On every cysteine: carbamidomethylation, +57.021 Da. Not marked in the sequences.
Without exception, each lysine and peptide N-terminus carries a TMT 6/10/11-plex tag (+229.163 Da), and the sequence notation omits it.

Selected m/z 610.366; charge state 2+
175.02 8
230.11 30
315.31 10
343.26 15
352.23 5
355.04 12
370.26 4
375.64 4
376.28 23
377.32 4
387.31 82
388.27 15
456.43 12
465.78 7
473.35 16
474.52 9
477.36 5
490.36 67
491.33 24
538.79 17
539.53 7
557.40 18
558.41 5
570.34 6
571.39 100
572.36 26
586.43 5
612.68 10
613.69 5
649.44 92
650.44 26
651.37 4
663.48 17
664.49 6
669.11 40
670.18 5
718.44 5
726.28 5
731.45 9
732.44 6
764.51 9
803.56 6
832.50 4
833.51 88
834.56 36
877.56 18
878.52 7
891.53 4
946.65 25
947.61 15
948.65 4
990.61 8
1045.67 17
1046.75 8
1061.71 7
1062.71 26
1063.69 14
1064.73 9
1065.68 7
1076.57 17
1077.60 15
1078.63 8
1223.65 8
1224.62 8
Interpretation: ILDFDLVR
Est. probability: 0.99
Mods: only the fixed ones | Formula: C54[13C]4H95N12[15N]O15 | Calculated mass: 1218.7175 Da | Explained intensity: 55% | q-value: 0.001 | Residues whose order the peaks leave open: none
Fragment ions: y1 at 175.02, a1 at 315.31, b1 at 343.26, y3-NH3 at 370.26, y3 at 387.31, y3+i at 388.27, b2 at 456.43, b3 at 571.39, b3+i at 572.36, y5 at 649.44, y5+i at 650.44, b4 at 718.44, y6 at 764.51, b5 at 833.51, b5+i at 834.56, y7 at 877.56, y7+i at 878.52, b6 at 946.65, b6+i at 947.61, b7 at 1045.67, b7+i at 1046.75

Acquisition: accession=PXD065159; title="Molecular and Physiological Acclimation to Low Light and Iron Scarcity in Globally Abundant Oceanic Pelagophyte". organism=Pelagomonas calceolata. The sample: strain: CCMP1756; material: cells; medium: Aquil synthetic seawater; mixed conditions: iron replete, deplete and resupply at high and low light, day and night, plus pooled reference; fraction: 4. Proteins were cut into peptides with trypsin. Fragmentation by CID; spectra measured on LTQ Orbitrap Velos. Fragment m/z values are accurate only to about 0.5.